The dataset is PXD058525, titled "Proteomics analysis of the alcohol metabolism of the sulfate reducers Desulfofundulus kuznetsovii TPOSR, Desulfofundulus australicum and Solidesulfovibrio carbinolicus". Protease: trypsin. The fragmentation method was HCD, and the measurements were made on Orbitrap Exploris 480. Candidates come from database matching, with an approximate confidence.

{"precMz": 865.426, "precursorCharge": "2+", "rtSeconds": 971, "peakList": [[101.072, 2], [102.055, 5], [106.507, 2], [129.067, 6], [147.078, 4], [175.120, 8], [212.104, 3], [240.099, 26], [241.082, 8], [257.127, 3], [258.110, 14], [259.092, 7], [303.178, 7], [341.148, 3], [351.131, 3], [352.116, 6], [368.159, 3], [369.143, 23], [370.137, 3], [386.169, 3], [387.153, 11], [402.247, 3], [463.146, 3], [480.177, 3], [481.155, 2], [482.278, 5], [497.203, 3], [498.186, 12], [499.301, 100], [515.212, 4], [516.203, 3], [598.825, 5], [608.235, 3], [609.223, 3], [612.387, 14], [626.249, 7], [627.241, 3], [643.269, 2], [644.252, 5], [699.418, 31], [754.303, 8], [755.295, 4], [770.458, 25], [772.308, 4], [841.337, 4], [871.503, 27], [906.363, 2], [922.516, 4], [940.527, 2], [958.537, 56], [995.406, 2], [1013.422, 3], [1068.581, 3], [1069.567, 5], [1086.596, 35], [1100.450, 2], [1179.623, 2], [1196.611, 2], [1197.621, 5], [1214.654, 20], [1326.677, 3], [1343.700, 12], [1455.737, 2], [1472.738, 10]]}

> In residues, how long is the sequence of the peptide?
It contains 15 residues.

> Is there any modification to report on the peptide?
No, nothing to report.

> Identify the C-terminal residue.
Arginine (R)

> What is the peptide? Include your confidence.
EQEEQQSTASLPVQR
Confidence: secure, 99%

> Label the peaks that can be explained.
immonium Q: 101.072
a1: 102.055
y1: 175.120
b2-18: 240.099
b2-17: 241.082
internal-QQ: 257.127
b2: 258.110
internal-EE: 259.092
y2: 303.178
internal-EQQ-18: 368.159
b3-18: 369.143
internal-EQQ: 386.169
b3: 387.153
y3: 402.247
y4-17: 482.278
b4-18: 498.186
y4: 499.301
internal-QEEQ: 515.212
y11-18^2: 598.825
y5: 612.387
b5-18: 626.249
b5: 644.252
y6: 699.418
b6-18: 754.303
b6-17: 755.295
y7: 770.458
b6: 772.308
b7-18: 841.337
y8: 871.503
y9-18: 940.527
y9: 958.537
b9-18: 1013.422
y10-18: 1068.581
y10-17: 1069.567
y10: 1086.596
b10-18: 1100.450
y11-17: 1197.621
y11: 1214.654
y12-17: 1326.677
y12: 1343.700
y13: 1472.738

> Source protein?
Hsp20/alpha crystallin family protein (C3Y92_06030, A0A4V0YQM5, Solidesulfovibrio carbinolicus), residues 17 to 31.

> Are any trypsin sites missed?
Zero.